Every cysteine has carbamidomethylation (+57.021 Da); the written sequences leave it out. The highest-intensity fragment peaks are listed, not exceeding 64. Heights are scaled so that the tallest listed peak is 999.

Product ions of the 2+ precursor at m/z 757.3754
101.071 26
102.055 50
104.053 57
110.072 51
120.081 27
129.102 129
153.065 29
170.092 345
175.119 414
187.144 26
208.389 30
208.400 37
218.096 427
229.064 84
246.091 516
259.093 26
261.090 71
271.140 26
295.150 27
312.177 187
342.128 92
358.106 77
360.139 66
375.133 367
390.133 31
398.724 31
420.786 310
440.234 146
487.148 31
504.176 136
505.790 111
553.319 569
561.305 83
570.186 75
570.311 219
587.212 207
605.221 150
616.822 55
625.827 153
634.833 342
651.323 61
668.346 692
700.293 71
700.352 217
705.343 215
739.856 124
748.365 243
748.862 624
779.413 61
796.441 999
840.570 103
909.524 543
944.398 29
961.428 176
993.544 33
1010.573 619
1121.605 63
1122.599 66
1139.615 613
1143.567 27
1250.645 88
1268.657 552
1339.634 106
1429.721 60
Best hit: NMEQ[+0.9840]TIKDLQHR
Probability: 0.99
Modified residues: deamidation on Q4
Molecular formula: C62H104N20O22S
Monoisotopic mass: 1512.7355 Da
Bonds covered: 11 of 11
What each peak is:
175.12  y1
312.18  y2
440.23  y3
553.32  y4
668.35  y5
796.44  y6
398.72  y6²⁺
909.52  y7
1010.57  y8
505.79  y8²⁺
1139.62  y9
570.31  y9²⁺
1268.66  y10
634.83  y10²⁺
700.35  y11²⁺
246.09  b2
375.13  b3
504.18  b4
605.22  b5
961.43  b8
1339.63  b11
295.15  y2-NH3
651.32  y5-NH3
779.41  y6-NH3
993.54  y8-NH3
1121.61  y9-H2O
561.31  y9-H2O²⁺
1250.65  y10-H2O
625.83  y10-H2O²⁺
229.06  b2-NH3
358.11  b3-NH3
487.15  b4-NH3
587.21  b5-H2O
700.29  b6-H2O
944.40  b8-NH3
218.10  a2
748.37  precursor-H2O²⁺
748.86  precursor-NH3²⁺
259.09  EQ[+0.9840] internal
261.09  ME internal
342.13  EQ[+0.9840]T-H2O internal
360.14  EQ[+0.9840]T internal
390.13  MEQ[+0.9840] internal
101.07  imm. Q
102.06  imm. E
104.05  imm. M
110.07  imm. H
1122.60  y9-H2O M+1

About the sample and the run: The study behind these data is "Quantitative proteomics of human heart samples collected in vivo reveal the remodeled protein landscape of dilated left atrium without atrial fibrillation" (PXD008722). The sample was sourced from Homo sapiens. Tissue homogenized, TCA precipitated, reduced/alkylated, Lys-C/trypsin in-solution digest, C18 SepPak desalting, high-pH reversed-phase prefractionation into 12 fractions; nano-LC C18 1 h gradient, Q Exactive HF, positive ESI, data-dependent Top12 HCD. Sample details: material: right atrium biopsy; clinical group: mitral valve regurgitation; fraction: 5. Peptides were produced with trypsin as the protease. Tandem mass spectra were obtained by HCD.